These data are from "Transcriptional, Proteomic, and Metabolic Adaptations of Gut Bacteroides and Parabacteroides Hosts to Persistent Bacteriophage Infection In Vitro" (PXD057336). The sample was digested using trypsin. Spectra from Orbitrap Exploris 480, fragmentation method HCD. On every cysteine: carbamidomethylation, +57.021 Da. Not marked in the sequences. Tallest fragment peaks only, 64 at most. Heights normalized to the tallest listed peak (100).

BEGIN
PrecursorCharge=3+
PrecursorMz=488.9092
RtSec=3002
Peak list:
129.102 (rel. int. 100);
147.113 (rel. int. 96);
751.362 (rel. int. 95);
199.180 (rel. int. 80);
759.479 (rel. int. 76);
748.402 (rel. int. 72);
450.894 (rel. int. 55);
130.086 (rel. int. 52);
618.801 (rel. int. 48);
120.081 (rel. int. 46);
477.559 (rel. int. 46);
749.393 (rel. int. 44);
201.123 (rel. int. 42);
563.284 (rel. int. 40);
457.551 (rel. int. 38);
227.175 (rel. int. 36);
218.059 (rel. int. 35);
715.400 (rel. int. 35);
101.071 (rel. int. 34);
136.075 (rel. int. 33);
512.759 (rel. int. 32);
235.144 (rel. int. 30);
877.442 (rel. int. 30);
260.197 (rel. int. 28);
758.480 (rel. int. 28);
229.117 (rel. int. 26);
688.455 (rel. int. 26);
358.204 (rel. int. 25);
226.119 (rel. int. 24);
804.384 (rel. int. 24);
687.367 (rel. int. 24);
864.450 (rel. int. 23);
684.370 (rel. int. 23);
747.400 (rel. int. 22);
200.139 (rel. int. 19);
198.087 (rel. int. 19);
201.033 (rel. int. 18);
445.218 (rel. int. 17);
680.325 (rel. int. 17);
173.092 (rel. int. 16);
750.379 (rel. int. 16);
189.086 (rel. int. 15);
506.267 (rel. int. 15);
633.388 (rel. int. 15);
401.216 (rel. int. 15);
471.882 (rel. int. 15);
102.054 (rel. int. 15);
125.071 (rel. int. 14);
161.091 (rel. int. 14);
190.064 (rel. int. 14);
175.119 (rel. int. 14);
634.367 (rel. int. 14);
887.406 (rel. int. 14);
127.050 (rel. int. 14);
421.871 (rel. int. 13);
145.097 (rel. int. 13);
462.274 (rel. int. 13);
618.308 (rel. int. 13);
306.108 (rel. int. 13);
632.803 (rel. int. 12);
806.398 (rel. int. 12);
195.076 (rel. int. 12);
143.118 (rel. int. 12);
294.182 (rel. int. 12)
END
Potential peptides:
- NPQTGAFDKDMLK (0.99)
Modified residues: none
Chemical formula: C63H101N17O21S
Calculated monoisotopic mass: 1463.7079 Da
Precursor mass error: -1.4 ppm
Bonds covered: 7 of 12
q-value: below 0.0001
Observed mass: 1463.706 Da
Stretches of unproven order: P2-Q3, G5-F7, D8-K9, D10-M11
Matched peaks: {"imm(Q)": 101.071, "imm(F)": 120.081, "y1-H2O": 129.102, "y1-NH3": 130.086, "y1": 147.113, "b2-NH3": 195.076, "y2": 260.197, "y12^3": 450.894, "y4": 506.267, "y9^2": 512.759, "y10^2": 563.284, "y11-H2O^2": 618.308, "y11-NH3^2": 618.801, "y6": 749.393}